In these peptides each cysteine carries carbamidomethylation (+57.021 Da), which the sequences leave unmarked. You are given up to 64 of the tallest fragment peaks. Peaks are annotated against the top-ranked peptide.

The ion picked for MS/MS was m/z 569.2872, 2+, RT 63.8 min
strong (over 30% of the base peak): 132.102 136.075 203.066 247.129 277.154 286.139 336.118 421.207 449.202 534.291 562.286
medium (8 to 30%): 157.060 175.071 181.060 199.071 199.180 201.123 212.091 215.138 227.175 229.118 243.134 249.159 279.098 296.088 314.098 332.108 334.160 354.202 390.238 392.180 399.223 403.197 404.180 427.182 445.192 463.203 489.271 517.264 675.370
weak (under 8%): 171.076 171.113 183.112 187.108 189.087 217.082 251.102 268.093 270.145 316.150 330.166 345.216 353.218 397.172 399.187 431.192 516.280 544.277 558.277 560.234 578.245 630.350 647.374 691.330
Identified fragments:
132.10	y1
247.13	y2
334.16	y3
463.20	y4
171.11	b2
286.14	b3
449.20	b4
562.29	b5
675.37	b6
229.12	y2-H2O
316.15	y3-H2O
445.19	y4-H2O
558.28	y5-H2O
431.19	b4-H2O
544.28	b5-H2O
421.21	a4
534.29	a5
647.37	a6
175.07	internal-SD-CO
189.09	internal-ES-CO
199.07	internal-ES-H2O
199.18	internal-LI-CO
203.07	internal-SD
215.14	internal-IE-CO
217.08	internal-ES
227.18	internal-LI
243.13	internal-IE
249.16	internal-YL-CO
251.10	internal-DY-CO
277.15	internal-YL
279.10	internal-DY
314.10	internal-ESD-H2O
330.17	internal-IES
332.11	internal-ESD
336.12	internal-GDY
390.24	internal-YLI
392.18	internal-DYL
136.08	immonium Y
Proposed peptide: LGDYLIESDL
Confidence: very high, 99%
Molecular formula: C51H80N10O19
Calculated mass: 1136.5601 Da
Precursor error: -0.2 ppm
Explained intensity: 79%
Bonds covered: 8 of 9
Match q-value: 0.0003
Residues whose order the peaks leave open: L1-G2

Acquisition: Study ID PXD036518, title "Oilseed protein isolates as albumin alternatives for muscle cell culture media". The sample: organism: Brassica napus; material: rapeseed protein isolate; extract: alkaline extraction, acid precipitation, soluble at pH 7.2, ultrafiltration 3 kDa. Digestion protease: trypsin. Precursors were fragmented using HCD; instrument: Orbitrap Exploris 480.